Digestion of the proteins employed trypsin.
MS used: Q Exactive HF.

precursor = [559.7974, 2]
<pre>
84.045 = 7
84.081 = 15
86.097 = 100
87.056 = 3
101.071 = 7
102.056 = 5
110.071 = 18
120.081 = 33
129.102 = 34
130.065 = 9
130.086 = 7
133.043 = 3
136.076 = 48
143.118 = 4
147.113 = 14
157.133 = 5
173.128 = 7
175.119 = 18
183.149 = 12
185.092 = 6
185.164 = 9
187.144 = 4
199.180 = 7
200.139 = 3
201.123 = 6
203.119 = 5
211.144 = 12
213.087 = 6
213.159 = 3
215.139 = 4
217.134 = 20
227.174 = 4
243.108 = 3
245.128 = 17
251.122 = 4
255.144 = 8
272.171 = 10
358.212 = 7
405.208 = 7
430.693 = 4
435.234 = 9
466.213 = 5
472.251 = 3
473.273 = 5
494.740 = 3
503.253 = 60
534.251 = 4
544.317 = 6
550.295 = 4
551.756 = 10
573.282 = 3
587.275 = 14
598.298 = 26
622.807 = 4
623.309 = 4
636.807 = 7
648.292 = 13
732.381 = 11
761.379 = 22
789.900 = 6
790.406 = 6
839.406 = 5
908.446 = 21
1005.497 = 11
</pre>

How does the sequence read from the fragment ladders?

For precursor m/z 559.7974 and charge 2+: neutral mass 1117.580 Da.

Here is the y series, read from the C-terminus and starting from water plus a proton (19.018):
y1 147.113: +128.095 = K
y 405.208: +258.095 = maybe E + E
y 534.251: +129.043 = E
y 648.292: +114.041 = N
y 761.379: +113.087 = L/I
y 908.446: +147.067 = F
y 1005.497: +97.051 = P
Gap between the last y ion and the whole peptide (MH+): 113.09 = L/I

Reading the b ions from the N-terminus, with a proton (1.007) as the start:
b2 211.144: +210.137 = perhaps L/I + P (order unknown)
b3 358.212: +147.068 = F

Partial sequence: LPFLNE<258.095>K. L stands for leucine or isoleucine, which have the same mass.

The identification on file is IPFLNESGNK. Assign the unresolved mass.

The gap of 258.095 is SGN, calculated 258.096.
Peptide mass: 1117.577 Da (calculated).

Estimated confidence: 99%
Fragment assignments: 84.045 (imm E-H2O) | 84.081 (imm K-NH3) | 86.097 (imm L/I) | 87.056 (imm N) | 102.056 (imm E) | 120.081 (imm F) | 129.102 (y(1)-H2O) | 130.086 (y(1)-NH3) | 147.113 (y(1)) | 183.149 (a(2)) | 211.144 (b(2)) | 217.134 (PF-CO internal) | 245.128 (PF internal) | 358.212 (b(3)) | 405.208 (y(4)) | 494.740 (y(9)-NH3^2) | 503.253 (y(9)^2) | 534.251 (y(5)) | 648.292 (y(6)) | 761.379 (y(7)) | 908.446 (y(8)) | 1005.497 (y(9))